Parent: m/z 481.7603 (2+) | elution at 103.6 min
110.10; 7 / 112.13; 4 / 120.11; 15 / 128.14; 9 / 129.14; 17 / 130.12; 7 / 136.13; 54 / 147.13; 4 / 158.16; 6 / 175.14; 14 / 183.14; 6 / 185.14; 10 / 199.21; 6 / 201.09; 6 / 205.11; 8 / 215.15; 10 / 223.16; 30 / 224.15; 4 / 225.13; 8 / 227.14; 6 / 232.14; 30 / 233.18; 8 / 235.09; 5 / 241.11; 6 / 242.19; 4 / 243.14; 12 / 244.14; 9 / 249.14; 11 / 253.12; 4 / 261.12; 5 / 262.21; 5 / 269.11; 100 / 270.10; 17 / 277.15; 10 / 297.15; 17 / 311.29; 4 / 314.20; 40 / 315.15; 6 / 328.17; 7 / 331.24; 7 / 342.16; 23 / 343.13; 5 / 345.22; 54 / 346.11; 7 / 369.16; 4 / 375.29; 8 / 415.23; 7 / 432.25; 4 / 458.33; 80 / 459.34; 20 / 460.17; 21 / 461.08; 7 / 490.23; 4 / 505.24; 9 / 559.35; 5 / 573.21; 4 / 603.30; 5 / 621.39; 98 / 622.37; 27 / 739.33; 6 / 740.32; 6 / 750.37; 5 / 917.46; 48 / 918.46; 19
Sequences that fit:
#1 C[Nethylmaleimide]LYLIGR 95%
Modified residues: N-ethylmaleimide on C1 | Theoretical neutral mass: 961.5055 Da | Matched intensity: 48% | Bonds covered: 5 of 6 | Observed mass: 961.506 Da
Fragment ions: 136.13 -> immonium Y, 158.16 -> y1-NH3, 175.14 -> y1, 201.09 -> a1, 215.15 -> y2-NH3, 232.14 -> y2, 311.29 -> y5++, 314.20 -> a2, 328.17 -> y3-NH3, 342.16 -> b2, 345.22 -> y3, 458.33 -> y4, 459.34 -> y4 isotope, 505.24 -> b3, 621.39 -> y5, 622.37 -> y5 isotope

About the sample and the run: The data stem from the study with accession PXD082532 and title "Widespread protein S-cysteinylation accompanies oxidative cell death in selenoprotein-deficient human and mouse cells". Species in the dataset: Homo sapiens and Mus musculus. The digesting enzyme was trypsin. Instrument: Orbitrap Fusion Lumos (fragmentation by HCD). Expect fragment mass errors of up to 0.5 m/z.